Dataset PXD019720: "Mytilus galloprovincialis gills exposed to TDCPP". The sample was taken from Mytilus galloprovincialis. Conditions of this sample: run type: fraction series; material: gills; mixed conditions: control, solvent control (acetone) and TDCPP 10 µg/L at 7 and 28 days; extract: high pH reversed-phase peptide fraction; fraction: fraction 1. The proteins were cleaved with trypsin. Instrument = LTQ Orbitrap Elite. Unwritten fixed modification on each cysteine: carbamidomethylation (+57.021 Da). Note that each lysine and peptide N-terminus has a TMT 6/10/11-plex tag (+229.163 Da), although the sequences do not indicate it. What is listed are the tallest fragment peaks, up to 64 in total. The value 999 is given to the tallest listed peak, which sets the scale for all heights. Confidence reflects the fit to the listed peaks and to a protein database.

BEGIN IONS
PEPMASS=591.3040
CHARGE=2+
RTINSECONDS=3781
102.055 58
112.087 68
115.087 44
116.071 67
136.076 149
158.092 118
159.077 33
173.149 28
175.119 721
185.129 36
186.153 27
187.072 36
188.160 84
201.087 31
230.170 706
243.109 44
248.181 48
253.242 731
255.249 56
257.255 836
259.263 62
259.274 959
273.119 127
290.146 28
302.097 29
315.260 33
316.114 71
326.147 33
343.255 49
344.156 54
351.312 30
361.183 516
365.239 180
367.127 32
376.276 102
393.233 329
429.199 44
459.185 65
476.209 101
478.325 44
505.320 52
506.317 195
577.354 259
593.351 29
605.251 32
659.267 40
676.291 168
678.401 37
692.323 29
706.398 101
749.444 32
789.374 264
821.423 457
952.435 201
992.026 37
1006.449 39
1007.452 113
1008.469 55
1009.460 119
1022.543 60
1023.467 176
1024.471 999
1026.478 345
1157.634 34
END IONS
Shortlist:
* YIAEDADR (prob. 0.99)
Modifications: only the fixed ones
Molecular formula: C48[13C]4H81N12[15N]O18
Calculated mass: 1180.5927 Da
Backbone bonds with an ion: 7 of 7
Residues the ladder does not order: none
Assigned peaks: 102.055 imm. E | 112.087 imm. R-17 | 136.076 imm. Y | 158.092 y1-17 | 175.119 y1 | 230.170 tag ion | 273.119 y2-17 | 290.146 y2 | 302.097 int(DAD) | 316.114 int(AED) | 344.156 y3-17 | 361.183 y3 | 365.239 a1 | 393.233 b1 | 429.199 int(IAED) | 459.185 y4-17 | 476.209 y4 | 478.325 a2 | 506.317 b2 | 577.354 b3 | 605.251 y5 | 659.267 y6-17 | 676.291 y6 | 678.401 a4 | 706.398 b4 | 789.374 y7 | 821.423 b5